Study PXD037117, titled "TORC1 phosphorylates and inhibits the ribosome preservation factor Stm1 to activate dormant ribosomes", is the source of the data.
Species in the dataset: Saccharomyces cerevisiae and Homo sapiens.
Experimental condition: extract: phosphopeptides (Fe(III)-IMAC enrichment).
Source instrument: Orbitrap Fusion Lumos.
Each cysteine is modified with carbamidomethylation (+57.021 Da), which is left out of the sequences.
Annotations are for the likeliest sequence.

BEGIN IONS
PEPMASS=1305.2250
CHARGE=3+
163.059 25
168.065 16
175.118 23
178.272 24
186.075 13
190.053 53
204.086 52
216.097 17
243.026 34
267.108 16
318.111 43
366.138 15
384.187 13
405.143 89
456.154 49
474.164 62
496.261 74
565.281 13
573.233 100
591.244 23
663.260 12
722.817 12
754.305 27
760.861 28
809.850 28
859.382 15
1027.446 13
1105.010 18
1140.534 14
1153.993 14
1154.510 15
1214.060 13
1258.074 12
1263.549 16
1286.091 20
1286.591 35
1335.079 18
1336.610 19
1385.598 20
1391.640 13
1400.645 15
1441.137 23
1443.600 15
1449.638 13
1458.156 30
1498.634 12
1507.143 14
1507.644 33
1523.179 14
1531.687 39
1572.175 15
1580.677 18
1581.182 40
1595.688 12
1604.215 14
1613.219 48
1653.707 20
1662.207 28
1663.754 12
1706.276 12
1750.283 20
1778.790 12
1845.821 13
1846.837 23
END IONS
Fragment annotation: 175.118 y1, 496.261 y4, 663.260 y5, 1027.446 y8, 722.817 y12++, 809.850 y14++, 859.382 y15++, 1153.993 y21++, 1335.079 y25++, 1385.598 y26++, 1449.638 y27++, 1507.143 y28++, 1580.677 y29++, 1662.207 y30++, 190.053 b1, 318.111 b2, 405.143 b3, 591.244 b5, 754.305 b6, 565.281 y5-H3PO4, 760.861 y14-H3PO4++, 1105.010 y21-H3PO4++, 1140.534 y22-H3PO4++, 1214.060 y23-H3PO4++, 1286.091 y25-H3PO4++, 1336.610 y26-H3PO4++, 1400.645 y27-H3PO4++, 1458.156 y28-H3PO4++, 1498.634 y28-NH3++, 1572.175 y29-NH3++, 1613.219 y30-H3PO4++, 1653.707 y30-NH3++, 1706.276 y32-H3PO4++, 474.164 b4-H2O, 573.233 b5-H2O, 216.097 QS internal, 1154.510 y21++ isotope, 1286.591 y25-H3PO4++ isotope, 1507.644 y28++ isotope, 1581.182 y29++ isotope
Suggested sequence: [Acetyl]-M[Oxidation]QSSVYFDQTGSFASSSDNVVSSTTNTHNIS[Phospho]PSHR - 98%
Elemental formula: C159H242N47O65PS; Calculated mass: 3912.6534 Da; Intensity explained: 69%; Cleavages seen: 17 of 34; Precursor neutral mass: 3912.653 Da; Order not fixed by the main ion series: S4-V5, G11-A14, S15-V20, T24-T27, H28-I30, P32-H34